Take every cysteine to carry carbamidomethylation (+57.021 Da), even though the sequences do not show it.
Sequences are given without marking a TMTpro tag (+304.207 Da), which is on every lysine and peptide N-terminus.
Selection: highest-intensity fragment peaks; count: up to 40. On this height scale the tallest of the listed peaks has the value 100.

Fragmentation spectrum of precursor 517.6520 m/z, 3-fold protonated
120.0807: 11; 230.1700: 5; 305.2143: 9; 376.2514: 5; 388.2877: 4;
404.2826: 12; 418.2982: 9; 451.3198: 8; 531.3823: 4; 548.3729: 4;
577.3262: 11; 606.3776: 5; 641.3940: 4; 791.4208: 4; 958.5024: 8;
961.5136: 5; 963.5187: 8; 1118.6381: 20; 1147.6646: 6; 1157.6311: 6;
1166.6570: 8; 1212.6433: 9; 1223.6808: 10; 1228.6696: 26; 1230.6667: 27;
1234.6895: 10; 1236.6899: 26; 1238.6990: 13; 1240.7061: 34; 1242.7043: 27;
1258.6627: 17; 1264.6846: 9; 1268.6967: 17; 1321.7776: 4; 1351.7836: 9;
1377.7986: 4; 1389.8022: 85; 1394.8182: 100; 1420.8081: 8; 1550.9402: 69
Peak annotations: none
Sequence: unassigned
Neutral mass: 1549.934 Da

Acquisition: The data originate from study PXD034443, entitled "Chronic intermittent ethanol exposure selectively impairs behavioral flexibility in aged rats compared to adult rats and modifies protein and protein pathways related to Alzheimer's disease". The sample under study is from Rattus norvegicus. The sample: material: hippocampus; time: young adult (8 weeks old at start); tmt mix: ethanol gavage and water gavage rats; fraction: 18. Proteolysis: trypsin. The spectra were recorded on Q Exactive HF.